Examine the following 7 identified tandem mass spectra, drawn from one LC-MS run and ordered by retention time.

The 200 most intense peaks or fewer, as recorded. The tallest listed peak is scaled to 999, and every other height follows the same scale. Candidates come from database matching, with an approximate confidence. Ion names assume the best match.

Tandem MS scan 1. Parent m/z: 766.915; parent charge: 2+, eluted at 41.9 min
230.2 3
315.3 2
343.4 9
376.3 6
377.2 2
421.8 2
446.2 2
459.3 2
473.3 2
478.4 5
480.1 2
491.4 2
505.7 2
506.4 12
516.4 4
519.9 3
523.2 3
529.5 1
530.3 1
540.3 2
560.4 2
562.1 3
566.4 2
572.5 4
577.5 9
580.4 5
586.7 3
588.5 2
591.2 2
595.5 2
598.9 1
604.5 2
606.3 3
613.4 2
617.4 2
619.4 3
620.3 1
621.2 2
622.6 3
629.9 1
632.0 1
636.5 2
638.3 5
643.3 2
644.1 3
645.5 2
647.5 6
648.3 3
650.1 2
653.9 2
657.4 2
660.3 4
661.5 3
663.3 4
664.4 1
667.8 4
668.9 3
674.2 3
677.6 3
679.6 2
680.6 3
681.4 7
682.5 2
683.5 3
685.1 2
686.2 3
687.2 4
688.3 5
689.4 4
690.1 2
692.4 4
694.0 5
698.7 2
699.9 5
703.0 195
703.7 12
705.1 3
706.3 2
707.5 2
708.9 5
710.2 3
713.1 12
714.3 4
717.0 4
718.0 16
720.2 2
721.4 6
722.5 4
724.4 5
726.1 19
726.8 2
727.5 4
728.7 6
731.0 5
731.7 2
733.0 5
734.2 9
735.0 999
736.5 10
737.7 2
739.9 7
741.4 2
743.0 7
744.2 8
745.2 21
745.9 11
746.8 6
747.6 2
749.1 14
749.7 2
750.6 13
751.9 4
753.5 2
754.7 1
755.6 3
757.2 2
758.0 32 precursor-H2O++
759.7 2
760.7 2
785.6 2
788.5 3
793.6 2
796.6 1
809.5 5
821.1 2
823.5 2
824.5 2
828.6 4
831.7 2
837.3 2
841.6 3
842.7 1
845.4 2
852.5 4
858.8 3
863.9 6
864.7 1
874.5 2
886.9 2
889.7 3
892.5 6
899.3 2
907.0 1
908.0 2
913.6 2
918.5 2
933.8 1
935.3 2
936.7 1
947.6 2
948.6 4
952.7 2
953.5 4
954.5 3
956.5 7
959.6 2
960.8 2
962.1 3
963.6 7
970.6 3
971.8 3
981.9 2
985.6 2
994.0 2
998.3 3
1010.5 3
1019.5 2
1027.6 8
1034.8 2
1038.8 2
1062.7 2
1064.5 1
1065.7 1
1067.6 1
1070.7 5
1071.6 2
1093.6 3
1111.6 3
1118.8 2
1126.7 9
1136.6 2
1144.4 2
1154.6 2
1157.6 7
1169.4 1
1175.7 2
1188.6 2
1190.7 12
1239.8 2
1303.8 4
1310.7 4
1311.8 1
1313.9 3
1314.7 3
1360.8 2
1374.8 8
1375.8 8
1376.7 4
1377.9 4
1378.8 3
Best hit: (tmt)-LYAM(ox)QTGM(ox)K(tmt) (90%)
Modified residues: a TMT 6/10/11-plex tag on the N-terminus, oxidation on M4, oxidation on M8 and a TMT 6/10/11-plex tag on K9 | Bonds covered: 0 of 8 | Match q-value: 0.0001 | Organism: Homo sapiens

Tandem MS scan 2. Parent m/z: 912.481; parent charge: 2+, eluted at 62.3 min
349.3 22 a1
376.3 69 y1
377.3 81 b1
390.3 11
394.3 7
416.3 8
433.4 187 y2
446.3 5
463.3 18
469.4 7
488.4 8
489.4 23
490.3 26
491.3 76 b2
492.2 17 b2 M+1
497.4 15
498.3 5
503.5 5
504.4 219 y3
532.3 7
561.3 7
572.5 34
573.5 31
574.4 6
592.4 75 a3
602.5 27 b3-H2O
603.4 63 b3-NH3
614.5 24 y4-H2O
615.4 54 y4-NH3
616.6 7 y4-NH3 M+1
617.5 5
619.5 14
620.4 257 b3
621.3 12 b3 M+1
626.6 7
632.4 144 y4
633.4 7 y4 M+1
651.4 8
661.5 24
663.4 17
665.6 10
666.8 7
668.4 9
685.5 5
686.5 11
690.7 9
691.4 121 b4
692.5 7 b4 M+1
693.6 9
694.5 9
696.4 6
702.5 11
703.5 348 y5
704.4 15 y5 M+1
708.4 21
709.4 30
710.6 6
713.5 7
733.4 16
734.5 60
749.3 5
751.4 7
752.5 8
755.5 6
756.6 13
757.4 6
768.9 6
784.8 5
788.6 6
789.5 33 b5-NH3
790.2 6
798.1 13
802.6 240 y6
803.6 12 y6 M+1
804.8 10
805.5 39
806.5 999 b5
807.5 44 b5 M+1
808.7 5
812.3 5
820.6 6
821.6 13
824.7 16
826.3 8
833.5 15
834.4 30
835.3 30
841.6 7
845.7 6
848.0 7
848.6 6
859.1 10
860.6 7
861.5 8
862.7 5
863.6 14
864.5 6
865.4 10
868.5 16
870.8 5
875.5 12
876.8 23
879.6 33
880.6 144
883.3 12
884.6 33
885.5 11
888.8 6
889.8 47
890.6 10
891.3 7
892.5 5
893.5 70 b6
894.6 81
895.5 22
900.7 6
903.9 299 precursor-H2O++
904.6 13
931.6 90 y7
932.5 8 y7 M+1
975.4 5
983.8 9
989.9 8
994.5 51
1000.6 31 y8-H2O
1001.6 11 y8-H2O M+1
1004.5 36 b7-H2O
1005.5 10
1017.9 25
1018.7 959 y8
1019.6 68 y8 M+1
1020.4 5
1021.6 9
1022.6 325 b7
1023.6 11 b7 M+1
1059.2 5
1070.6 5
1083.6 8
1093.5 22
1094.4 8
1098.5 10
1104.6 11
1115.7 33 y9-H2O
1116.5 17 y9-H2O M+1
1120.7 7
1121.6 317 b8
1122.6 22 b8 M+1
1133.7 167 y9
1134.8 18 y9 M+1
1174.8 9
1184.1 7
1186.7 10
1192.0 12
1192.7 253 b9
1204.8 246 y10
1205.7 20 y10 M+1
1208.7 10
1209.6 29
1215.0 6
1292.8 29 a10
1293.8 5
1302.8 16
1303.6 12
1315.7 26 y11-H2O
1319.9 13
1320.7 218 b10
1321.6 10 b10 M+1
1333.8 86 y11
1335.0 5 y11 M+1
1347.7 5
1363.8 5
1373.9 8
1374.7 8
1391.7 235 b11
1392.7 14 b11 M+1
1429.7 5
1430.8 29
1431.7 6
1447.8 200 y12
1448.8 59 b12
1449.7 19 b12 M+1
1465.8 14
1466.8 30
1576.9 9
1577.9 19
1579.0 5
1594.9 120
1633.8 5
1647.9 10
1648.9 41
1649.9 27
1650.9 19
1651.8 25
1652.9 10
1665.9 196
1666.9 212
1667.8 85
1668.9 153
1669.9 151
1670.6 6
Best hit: (tmt)-FNEADSEVAQAGK(tmt) (99%)
Modified residues: a TMT 6/10/11-plex tag on the N-terminus and a TMT 6/10/11-plex tag on K13 | Bonds covered: 12 of 12 | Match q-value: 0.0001 | Organism: Homo sapiens

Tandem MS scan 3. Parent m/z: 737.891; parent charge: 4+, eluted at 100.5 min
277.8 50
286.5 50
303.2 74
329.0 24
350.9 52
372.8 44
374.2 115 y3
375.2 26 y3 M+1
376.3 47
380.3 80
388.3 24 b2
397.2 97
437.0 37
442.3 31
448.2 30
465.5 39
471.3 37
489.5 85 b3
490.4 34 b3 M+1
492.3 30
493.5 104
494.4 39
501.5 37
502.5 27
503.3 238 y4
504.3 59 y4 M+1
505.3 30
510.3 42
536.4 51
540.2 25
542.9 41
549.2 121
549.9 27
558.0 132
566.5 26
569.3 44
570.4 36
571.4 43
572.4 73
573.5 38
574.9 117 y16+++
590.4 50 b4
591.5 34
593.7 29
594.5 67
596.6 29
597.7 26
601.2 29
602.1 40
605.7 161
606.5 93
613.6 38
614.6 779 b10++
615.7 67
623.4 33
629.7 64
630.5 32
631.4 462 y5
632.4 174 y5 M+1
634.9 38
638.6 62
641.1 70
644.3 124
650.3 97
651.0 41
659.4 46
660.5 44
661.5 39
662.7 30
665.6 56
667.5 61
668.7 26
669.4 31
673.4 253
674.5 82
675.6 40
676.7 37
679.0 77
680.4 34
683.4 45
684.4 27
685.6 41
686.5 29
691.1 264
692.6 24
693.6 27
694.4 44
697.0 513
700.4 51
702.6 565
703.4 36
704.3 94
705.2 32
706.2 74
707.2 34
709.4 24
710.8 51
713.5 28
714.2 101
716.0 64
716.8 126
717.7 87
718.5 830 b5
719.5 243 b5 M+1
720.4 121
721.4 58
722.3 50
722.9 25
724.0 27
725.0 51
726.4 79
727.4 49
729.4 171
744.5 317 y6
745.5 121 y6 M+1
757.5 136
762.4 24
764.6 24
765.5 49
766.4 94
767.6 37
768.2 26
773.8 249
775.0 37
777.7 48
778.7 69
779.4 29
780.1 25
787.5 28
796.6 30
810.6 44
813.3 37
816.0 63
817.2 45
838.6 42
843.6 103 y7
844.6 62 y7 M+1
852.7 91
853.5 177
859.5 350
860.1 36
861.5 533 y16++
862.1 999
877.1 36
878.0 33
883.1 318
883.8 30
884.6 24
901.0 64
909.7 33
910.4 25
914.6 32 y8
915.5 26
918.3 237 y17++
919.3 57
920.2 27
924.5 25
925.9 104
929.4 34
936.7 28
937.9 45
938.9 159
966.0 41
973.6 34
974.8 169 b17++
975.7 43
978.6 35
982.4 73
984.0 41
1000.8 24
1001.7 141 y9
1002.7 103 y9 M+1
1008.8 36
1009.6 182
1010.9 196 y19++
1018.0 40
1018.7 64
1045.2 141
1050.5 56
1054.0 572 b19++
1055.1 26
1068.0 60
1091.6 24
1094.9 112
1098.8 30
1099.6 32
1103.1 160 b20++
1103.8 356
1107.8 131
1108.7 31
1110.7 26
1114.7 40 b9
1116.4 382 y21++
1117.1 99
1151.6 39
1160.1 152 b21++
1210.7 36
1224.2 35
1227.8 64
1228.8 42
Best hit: (tmt)-TGTTQPNGQIPQATHSVSAVLQEAQR (99%)
Modified residues: a TMT 6/10/11-plex tag on the N-terminus | Bonds covered: 14 of 25 | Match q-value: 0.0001 | Organism: Homo sapiens

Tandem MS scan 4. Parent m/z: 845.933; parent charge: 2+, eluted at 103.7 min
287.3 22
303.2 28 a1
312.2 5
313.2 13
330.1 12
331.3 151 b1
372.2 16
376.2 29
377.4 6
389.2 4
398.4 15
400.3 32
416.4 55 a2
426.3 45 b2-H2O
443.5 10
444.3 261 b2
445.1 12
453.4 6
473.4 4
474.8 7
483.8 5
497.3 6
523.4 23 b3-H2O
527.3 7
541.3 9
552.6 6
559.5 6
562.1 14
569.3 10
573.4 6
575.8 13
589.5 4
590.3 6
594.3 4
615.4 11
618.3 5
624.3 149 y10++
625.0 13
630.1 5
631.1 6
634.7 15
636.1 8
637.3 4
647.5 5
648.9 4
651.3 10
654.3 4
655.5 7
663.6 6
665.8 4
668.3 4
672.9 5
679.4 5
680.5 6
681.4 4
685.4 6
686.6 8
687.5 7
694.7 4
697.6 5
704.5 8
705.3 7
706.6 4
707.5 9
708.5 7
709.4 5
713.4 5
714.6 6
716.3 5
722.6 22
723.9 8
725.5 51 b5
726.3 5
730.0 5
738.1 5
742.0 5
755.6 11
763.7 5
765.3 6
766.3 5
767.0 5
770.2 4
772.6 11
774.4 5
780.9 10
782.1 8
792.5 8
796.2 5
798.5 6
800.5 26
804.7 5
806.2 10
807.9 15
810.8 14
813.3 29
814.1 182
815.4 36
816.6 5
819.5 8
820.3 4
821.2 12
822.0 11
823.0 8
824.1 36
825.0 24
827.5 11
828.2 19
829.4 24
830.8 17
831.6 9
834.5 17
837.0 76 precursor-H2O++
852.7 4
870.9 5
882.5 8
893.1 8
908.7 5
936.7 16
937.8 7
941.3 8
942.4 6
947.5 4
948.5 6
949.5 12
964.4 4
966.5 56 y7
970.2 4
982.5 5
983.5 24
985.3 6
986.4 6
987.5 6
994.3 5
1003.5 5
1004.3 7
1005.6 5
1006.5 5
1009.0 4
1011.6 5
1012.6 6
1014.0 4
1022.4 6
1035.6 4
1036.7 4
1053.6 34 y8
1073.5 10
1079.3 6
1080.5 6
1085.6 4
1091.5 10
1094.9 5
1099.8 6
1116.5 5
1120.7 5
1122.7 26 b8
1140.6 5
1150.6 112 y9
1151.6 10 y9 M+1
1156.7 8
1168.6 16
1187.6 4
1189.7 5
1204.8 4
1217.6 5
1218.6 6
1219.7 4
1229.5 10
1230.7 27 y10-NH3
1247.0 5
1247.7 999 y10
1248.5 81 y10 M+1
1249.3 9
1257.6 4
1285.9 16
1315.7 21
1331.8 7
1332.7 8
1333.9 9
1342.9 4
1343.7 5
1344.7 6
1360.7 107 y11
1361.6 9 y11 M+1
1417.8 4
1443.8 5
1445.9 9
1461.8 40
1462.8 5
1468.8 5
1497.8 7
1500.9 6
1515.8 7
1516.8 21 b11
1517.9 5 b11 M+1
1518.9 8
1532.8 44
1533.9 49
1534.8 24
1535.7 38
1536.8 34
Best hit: (tmt)-TLPPSPNWYC(cam)AR (99%)
Modified residues: a TMT 6/10/11-plex tag on the N-terminus and carbamidomethylation on C10 | Bonds covered: 7 of 11 | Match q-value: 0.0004 | Organism: Homo sapiens

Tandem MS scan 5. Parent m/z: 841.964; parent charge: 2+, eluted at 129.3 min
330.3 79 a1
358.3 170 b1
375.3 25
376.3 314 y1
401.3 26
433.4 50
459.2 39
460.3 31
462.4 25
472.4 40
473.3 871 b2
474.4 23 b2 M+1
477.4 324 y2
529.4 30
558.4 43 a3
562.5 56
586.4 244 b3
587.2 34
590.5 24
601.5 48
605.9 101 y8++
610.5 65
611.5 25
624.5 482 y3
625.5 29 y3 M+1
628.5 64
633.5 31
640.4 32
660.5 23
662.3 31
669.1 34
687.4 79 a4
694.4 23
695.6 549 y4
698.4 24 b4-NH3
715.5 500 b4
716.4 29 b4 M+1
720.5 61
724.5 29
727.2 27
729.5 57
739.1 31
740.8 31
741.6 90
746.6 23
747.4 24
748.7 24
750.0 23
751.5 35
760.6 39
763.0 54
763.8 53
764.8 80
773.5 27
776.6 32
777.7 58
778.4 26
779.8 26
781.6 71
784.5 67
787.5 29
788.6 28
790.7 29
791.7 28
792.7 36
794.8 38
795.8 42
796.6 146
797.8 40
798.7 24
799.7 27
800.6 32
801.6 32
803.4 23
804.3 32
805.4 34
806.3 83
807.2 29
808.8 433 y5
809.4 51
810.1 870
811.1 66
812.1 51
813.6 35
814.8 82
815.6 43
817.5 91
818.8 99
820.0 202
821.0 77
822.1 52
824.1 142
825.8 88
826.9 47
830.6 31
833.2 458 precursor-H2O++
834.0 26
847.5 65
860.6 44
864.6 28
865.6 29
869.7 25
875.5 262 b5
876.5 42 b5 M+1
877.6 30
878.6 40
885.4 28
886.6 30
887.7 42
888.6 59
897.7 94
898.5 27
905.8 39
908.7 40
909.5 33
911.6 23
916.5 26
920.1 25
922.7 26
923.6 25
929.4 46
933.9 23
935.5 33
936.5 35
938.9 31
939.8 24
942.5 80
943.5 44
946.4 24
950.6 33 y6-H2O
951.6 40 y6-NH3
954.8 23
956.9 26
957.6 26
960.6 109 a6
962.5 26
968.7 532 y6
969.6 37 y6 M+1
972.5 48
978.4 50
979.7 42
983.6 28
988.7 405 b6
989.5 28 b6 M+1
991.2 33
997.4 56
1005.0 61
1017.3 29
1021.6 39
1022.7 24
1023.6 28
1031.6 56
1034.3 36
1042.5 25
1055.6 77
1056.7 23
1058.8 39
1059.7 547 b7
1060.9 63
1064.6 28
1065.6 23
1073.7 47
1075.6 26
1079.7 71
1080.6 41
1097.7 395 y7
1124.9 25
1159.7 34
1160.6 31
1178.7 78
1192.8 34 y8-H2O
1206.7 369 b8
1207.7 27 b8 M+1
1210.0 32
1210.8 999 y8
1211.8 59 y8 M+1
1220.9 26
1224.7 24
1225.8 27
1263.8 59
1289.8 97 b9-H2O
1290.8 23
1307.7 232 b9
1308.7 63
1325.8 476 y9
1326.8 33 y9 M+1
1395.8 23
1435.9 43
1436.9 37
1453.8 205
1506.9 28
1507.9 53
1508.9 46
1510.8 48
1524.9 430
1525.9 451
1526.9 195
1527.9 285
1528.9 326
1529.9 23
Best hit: (tmt)-QDLEC(cam)LAFTK(tmt) (99%)
Modified residues: a TMT 6/10/11-plex tag on the N-terminus, carbamidomethylation on C5 and a TMT 6/10/11-plex tag on K10 | Bonds covered: 9 of 9 | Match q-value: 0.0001 | Organism: Homo sapiens

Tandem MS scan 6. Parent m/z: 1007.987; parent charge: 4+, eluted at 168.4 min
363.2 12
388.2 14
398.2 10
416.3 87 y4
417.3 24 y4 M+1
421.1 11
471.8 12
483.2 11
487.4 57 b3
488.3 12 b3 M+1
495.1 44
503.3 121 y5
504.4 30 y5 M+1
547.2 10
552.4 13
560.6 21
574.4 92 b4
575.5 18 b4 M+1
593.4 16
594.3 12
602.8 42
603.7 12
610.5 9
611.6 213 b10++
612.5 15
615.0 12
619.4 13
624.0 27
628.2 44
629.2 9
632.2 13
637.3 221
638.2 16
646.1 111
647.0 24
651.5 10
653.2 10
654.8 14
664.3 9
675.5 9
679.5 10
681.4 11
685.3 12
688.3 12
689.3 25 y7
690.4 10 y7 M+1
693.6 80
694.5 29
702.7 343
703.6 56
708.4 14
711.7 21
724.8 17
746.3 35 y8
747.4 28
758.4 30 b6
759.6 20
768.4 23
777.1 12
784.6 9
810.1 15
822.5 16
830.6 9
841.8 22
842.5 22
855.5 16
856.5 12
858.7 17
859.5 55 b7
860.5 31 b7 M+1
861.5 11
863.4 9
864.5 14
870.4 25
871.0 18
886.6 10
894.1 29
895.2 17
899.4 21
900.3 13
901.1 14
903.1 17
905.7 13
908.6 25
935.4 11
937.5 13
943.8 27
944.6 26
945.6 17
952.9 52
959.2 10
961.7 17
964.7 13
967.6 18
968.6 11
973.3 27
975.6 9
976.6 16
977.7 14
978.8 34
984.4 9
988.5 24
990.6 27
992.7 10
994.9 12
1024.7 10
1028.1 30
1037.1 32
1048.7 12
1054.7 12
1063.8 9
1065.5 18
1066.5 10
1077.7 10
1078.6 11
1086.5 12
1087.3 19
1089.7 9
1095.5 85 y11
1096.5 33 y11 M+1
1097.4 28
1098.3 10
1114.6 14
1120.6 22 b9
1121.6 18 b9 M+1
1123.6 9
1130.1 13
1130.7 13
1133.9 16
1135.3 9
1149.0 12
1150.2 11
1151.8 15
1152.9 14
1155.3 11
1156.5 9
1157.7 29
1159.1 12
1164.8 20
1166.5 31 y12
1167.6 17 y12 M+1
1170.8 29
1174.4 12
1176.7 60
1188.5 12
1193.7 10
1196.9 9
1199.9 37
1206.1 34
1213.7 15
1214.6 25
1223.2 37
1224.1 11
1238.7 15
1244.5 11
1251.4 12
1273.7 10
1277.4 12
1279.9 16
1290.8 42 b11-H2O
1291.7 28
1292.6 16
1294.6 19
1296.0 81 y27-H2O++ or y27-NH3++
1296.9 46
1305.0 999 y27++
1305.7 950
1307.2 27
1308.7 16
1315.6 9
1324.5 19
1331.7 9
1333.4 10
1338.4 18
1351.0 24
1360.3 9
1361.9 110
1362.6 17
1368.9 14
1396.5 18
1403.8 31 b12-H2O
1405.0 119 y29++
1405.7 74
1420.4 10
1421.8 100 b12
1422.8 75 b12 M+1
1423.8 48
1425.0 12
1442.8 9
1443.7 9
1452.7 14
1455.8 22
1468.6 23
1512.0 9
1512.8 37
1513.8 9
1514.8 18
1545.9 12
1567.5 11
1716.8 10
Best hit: (tmt)-SAVSPSTFNTSIPTNAVSVVSSVDSAQASDM(ox)GGESPGSR (90%)
Modified residues: a TMT 6/10/11-plex tag on the N-terminus and oxidation on M31 | Bonds covered: 13 of 38 | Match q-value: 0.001 | Organism: Homo sapiens

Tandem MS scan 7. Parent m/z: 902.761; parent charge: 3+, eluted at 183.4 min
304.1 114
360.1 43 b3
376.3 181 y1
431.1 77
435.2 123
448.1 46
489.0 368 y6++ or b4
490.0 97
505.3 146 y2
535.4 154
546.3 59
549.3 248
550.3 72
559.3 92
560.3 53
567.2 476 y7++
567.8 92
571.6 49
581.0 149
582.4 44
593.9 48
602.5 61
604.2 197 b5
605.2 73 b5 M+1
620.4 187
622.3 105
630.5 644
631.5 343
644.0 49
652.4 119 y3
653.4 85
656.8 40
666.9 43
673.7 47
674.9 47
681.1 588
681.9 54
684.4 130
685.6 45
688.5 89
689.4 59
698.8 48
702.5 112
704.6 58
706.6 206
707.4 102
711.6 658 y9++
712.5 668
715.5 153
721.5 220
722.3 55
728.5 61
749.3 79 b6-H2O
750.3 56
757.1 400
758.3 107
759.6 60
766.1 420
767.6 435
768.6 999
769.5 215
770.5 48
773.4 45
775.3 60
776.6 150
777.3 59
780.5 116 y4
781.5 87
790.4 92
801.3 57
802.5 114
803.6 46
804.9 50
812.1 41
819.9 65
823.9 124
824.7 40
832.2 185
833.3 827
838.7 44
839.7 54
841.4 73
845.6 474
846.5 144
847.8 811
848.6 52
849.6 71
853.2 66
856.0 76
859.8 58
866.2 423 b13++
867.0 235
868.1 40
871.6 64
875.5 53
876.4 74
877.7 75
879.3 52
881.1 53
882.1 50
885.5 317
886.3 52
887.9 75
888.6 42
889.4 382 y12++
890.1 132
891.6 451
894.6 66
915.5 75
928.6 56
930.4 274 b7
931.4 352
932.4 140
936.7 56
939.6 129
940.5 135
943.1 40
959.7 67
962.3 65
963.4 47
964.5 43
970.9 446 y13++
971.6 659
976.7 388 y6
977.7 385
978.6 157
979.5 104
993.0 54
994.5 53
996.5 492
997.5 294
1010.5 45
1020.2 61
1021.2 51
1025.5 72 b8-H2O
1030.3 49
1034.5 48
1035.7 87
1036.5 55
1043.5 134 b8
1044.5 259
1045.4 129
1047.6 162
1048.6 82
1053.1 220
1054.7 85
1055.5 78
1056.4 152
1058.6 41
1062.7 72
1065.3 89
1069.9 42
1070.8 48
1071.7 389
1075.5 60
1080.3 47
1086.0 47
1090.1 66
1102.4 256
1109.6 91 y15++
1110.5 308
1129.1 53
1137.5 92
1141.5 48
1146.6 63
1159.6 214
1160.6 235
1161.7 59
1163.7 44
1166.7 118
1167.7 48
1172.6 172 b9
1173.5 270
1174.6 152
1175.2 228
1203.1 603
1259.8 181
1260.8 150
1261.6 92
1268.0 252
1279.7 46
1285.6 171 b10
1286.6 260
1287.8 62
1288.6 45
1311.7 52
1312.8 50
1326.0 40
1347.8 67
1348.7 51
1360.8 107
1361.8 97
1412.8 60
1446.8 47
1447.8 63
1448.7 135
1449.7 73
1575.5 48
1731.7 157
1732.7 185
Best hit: (ac)-MGEEDYYLELC(cam)ERPVQFEK(tmt) (99%)
Modified residues: acetylation on the N-terminus, carbamidomethylation on C11 and a TMT 6/10/11-plex tag on K19 | Bonds covered: 14 of 18 | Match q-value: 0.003 | Organism: Homo sapiens

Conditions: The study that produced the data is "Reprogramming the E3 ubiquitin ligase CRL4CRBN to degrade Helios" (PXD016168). Species of origin: Homo sapiens. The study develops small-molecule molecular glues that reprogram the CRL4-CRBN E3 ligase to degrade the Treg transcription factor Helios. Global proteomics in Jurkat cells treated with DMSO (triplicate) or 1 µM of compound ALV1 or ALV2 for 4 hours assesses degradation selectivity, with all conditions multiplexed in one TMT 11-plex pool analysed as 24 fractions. Experimental condition: run type: fraction series; strain: Jurkat; material: cells; health: T-cell acute lymphoblastic leukemia cell line; time: 4 hours; tmt channels: vehicle (DMSO) x3, ALV1 1 µM, ALV2 1 µM; fraction: 12. Proteins were cut into peptides with trypsin. The spectra come from Orbitrap Fusion Lumos, and fragmentation was by CID. Fragments were measured at unit resolution, so match them within 0.5 m/z.